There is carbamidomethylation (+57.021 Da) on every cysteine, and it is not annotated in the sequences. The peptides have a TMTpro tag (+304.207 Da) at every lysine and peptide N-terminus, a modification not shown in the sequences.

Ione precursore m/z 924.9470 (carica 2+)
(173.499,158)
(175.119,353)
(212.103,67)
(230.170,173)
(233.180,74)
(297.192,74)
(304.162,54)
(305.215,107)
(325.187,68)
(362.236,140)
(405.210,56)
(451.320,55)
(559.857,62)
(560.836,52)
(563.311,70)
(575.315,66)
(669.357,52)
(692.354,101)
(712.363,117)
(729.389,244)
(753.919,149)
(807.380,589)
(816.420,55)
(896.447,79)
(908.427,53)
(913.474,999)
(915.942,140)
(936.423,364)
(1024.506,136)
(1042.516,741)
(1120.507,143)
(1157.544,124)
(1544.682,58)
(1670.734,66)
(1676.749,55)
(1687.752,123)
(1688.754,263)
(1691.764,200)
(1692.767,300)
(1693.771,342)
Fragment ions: 175.119 is y1 | 304.162 is y2 | 405.210 is y3 | 575.315 is y5 | 729.389 is y7 | 816.420 is y8 | 913.474 is y9 | 1042.516 is y10 | 1157.544 is y11 | 362.236 is b1 | 563.311 is b4 | 692.354 is b5 | 807.380 is b6 | 936.423 is b7 | 1120.507 is b9 | 712.363 is y7-17 | 896.447 is y9-17 | 1024.506 is y10-18 | 908.427 is a7 | 915.942 is precursor-18^2 | 212.103 is internal PGG | 325.187 is internal PGGL | 305.215 is whole tag
Proposed sequence: GGGSEDEPSPGGLTER
Est. probability: 0.99
PTMs: only the fixed ones | Error: -1.5 ppm | Share of listed intensity explained: 68% | Bonds covered: 11 of 15 | Observed mass: 1847.879 Da | Order taken from the database: G2-S4, P10-G11, G12-L13

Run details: organism=Rattus norvegicus. Recorded for this sample: material: whole brain. The proteins were cleaved with trypsin. Instrument = Orbitrap Fusion; fragmentation = HCD.